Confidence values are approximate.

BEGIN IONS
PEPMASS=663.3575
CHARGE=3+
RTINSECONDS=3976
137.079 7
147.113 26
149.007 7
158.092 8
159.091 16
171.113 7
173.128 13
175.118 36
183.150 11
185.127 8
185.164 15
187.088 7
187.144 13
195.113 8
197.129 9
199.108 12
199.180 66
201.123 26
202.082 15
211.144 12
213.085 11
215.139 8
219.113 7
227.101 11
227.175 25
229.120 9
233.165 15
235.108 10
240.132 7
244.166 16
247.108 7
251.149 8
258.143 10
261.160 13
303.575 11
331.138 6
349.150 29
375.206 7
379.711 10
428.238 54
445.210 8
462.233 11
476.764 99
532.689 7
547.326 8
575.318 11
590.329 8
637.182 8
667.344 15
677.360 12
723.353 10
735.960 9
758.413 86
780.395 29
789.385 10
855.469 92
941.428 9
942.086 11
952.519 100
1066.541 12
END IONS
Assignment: LISNFLFSNPPPAQTSVR - fairly confident, 90%
Mass error: -1.0 ppm | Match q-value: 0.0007 | Protein: UBX domain-containing protein 4 (UBXN4, Q3ZBU9) | Observed mass: 1987.051 Da | Order not shown by the fragments: S3-F5, L6-N9, P12-A13, Q14-V17
Fragment ions:
158.092 → y1-NH3
173.128 → internal IS-CO
175.118 → y1
195.113 → internal PP
199.180 → a2
201.123 → internal IS
202.082 → internal SN
227.175 → b2
233.165 → internal FL-CO
235.108 → internal FS
261.160 → internal FL
331.138 → internal SNF-H2O
349.150 → internal SNF
379.711 → y7²⁺
428.238 → y8²⁺
462.233 → internal ISNF
476.764 → y9²⁺
547.326 → a5
575.318 → b5
590.329 → y5
758.413 → y7
855.469 → y8
952.519 → y9

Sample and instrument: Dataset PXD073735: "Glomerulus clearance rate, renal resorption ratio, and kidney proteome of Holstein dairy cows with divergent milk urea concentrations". The sample comes from Bos taurus. Experimental condition: strain: German Holstein; material: kidney cortex and medulla; medium: total mixed ration, 15% crude protein. Digestion protease: trypsin. The instrument used was Q Exactive HF.